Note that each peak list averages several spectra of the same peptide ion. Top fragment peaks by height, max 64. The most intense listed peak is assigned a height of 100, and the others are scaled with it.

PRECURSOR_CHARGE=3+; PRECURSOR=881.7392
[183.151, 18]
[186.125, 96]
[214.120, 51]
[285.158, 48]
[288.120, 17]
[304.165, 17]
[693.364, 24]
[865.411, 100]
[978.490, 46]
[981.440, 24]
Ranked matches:
#1 ETGLPVTTAC[Carbamidomethyl]GGYDGWIGDFIEER - 0.60
#2 something else - 0.40
Peaks accounted for: b3 = 288.120; y2 = 304.165; y5 = 693.364; y7 = 865.411; y8 = 978.490

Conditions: Sample: Escherichia coli. Fragmentation was carried out by HCD.